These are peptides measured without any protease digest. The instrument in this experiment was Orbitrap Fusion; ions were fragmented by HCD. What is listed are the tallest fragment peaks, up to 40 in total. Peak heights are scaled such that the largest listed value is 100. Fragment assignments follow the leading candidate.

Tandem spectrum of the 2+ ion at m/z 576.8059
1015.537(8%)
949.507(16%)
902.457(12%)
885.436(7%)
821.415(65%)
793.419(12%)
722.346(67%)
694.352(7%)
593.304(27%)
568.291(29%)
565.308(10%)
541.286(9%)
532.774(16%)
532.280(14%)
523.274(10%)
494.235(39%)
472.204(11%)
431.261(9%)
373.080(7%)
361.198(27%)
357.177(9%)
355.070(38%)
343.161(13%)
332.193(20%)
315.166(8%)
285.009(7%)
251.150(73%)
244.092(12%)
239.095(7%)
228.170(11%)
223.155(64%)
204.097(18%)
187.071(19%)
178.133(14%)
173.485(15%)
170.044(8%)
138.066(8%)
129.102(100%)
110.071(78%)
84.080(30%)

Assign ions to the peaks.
[(84.080, "Imm-K-NH3"), (110.071, "Imm-H"), (187.071, "y2-NH3"), (204.097, "y2"), (223.155, "a2"), (228.170, "VK internal"), (244.092, "QD internal"), (251.150, "b2"), (315.166, "y3-NH3"), (332.193, "y3"), (343.161, "QDV internal"), (357.177, "LQD internal"), (361.198, "b3-H2O"), (431.261, "y4"), (472.204, "QDVE internal"), (494.235, "b4"), (523.274, "b9-H2O^2"), (532.280, "b9^2"), (565.308, "a5"), (568.291, "precursor-NH3^2"), (593.304, "b5"), (694.352, "a6"), (722.346, "b6"), (793.419, "a7"), (821.415, "b7"), (885.436, "y8-NH3"), (902.457, "y8"), (949.507, "b8"), (1015.537, "y9")]

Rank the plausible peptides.
#1 HLQDVEVKNA | 99%

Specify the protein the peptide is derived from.
E3 ubiquitin-protein ligase TRIM4 (TRIM4, Q9C037), residues 176 to 185.

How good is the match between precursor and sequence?
The calculated value is m/z 576.8040, and the resulting error is +3.3 ppm.